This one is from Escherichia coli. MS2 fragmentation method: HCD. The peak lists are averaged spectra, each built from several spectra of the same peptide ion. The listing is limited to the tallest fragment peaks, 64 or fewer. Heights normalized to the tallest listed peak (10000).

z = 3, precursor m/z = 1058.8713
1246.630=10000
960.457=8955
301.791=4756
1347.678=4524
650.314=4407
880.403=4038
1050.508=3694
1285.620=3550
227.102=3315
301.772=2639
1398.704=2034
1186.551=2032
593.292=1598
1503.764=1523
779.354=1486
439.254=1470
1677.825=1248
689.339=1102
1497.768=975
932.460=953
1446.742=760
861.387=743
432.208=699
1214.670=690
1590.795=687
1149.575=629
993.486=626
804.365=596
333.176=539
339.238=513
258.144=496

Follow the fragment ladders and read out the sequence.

The precursor appears at m/z 1058.8713 with charge 3+; its neutral mass is 3173.592 Da.

Reading the y ions from the C-terminus, with water plus a proton (19.018) as the start:
y 333.176: +314.158 = maybe K + W; order not shown
y 593.292: +260.116 = maybe L/I + M(+15.99), or P + Y; order not shown
y 650.314: +57.022 = G
y 779.354: +129.040 = E
y 880.403: +101.049 = T
y 993.486: +113.083 = L/I
y 1050.508: +57.022 = G
y 1149.575: +99.067 = V
y 1246.630: +97.055 = P
y 1347.678: +101.048 = T
y 1446.742: +99.064 = V
y 1503.764: +57.022 = G
y 1590.795: +87.031 = S
y 1677.825: +87.030 = S
Gap from the last y ion to MH+: 1496.77 = a gap (residues unknown)

b-ion series, N-terminus onward, starting at 1.007 (a proton):
b 689.339: +688.332 = a gap (residues unknown)
b 804.365: +115.026 = a gap consistent with D
b 861.387: +57.022 = G
b 960.457: +99.070 = V
b 1186.551: +226.094 = maybe E + P; order not shown
b 1285.620: +99.069 = V
b 1398.704: +113.084 = L/I
b 1497.768: +99.064 = V

Partial sequence: [gap 688.332][gap 115.026]GV[gap 226.094]VLVSSGVTPVGLTEG[gap 260.116][gap 314.158]. Read L as L or I.

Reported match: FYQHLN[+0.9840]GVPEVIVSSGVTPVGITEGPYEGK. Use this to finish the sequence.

Gap 688.332 -> FYQHL (688.333)
Gap 115.026 -> N[+0.9840] (115.027)
Gap 226.094 -> PE (226.095)
Gap 260.116 -> PY (260.116)
Gap 314.158 -> EGK (314.159)
Peptide mass: 3173.592 Da (calculated).

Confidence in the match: 99%
Fragment annotation:
1246.630  y12
960.457  b8
1347.678  y13
650.314  y6
880.403  y8
1050.508  y10
1285.620  b11
227.102  int. PE
1398.704  b12
1186.551  b10
593.292  y5
1503.764  y15
779.354  y7
439.254  int. PEVI
1677.825  y17
689.339  b5
1497.768  b13
932.460  a8
1446.742  y14
861.387  b7
1590.795  y16
1149.575  y11
993.486  y9
804.365  b6
333.176  y3
258.144  int. GVT